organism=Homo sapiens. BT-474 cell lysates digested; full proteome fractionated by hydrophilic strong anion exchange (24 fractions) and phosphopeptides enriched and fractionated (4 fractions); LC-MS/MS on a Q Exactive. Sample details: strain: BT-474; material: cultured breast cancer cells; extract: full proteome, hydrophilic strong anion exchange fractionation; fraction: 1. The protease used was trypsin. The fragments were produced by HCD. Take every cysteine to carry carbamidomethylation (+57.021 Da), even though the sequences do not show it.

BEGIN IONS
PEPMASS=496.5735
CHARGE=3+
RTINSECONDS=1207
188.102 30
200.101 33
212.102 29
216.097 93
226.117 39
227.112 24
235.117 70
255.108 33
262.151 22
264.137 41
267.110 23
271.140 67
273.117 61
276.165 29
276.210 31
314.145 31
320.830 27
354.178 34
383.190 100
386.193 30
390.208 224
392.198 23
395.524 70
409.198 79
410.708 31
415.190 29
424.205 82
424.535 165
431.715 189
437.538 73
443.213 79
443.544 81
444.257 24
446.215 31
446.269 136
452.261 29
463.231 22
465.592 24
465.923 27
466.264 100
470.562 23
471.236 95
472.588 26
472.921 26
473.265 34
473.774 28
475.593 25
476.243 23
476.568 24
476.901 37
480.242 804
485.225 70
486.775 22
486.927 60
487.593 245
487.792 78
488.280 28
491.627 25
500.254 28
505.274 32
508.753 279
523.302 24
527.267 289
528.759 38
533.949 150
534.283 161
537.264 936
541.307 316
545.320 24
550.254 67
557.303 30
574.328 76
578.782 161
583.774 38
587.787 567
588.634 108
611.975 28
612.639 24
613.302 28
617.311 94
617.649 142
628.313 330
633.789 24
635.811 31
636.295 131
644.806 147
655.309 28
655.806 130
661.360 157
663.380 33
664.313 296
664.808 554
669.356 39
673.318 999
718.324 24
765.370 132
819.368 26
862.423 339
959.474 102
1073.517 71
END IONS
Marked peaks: {"188.102": "int(NT-28)", "200.101": "b2", "212.102": "int(GGP)", "216.097": "int(NT)", "235.117": "int(PH)", "255.108": "int(GNT-18)", "262.151": "y2", "264.137": "y5^2", "273.117": "int(GNT)", "314.145": "b3", "383.190": "y7^2", "390.208": "y4", "415.190": "b4", "431.715": "y8^2", "471.236": "y9-18^2", "480.242": "y9^2", "508.753": "y10^2", "527.267": "y5", "537.264": "y11^2", "578.782": "y12-18^2", "587.787": "y12^2", "628.313": "y6", "636.295": "y13-17^2", "644.806": "y13^2", "664.313": "y14-18^2", "664.808": "y14-17^2", "673.318": "y14^2", "765.370": "y7", "862.423": "y8", "959.474": "y9", "1073.517": "y11"}
Leading candidate: (+43.01)-VGNTGGPPHTHGASR (confidence 0.99)
Modified residues: carbamylation on the N-terminus
Calculated mass: 1486.7025 Da
Share of listed intensity explained: 64%
From protein: Chromobox protein homolog 2 (CBX2, Q14781)
Organism: Homo sapiens
Neutral mass: 1486.699 Da
Order taken from the database: G12-A13, S14-R15